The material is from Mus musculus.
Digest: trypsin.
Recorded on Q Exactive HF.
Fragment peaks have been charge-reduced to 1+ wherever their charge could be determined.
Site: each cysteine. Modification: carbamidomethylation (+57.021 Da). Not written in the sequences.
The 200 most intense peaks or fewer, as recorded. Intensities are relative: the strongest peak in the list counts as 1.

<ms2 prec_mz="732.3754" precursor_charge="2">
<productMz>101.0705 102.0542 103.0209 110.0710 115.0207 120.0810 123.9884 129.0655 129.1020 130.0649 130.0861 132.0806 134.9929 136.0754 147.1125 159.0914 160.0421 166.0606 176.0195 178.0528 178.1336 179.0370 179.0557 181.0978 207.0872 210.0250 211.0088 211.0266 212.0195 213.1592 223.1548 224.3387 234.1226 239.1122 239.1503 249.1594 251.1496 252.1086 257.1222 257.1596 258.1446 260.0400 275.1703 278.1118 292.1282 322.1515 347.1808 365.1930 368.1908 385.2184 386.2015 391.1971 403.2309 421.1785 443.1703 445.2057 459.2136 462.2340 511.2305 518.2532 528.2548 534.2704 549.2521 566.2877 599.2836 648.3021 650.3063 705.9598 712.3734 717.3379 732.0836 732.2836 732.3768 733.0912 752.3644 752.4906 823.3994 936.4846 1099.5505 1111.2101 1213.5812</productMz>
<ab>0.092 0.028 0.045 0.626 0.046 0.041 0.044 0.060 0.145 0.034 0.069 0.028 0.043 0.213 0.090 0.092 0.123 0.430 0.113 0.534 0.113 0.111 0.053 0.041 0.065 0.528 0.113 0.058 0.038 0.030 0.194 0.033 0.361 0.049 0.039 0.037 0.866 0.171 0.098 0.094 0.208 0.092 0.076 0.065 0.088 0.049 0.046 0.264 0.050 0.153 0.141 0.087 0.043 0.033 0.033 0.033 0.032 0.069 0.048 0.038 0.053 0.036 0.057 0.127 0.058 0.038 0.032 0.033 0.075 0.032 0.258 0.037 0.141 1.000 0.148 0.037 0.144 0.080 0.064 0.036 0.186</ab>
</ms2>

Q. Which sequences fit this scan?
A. IHNYLAWYQQK
Certainty: 0.99
Could also be: none found

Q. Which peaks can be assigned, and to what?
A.
imm. Q	101.0705
imm. H	110.0710
y1-H2O	129.1020
y1-NH3	130.0861
imm. Y	136.0754
y1	147.1125
imm. W	159.0914
a2	223.1548
b2	251.1496
int HN	252.1086
int QQ	257.1222
y2-H2O	257.1596
y2-NH3	258.1446
y2	275.1703
int NY	278.1118
int YQ	292.1282
b3-H2O	347.1808
b3	365.1930
y3-H2O	385.2184
y3-NH3	386.2015
int NYL	391.1971
y3	403.2309
int NYLA	462.2340
b4-NH3	511.2305
b4	528.2548
int YLAW	534.2704
y4	566.2877
b10-H2O++	650.3063
b6	712.3734
y5	752.3644
y6	823.3994
y7	936.4846
y8	1099.5505
y9	1213.5812

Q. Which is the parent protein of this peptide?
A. Immunoglobulin kappa chain variable 12-41 (Igkv12-41, P01635), residues 49 to 59; it is shared, with other genes numbering 2.

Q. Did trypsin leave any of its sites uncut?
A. Missed sites: 0.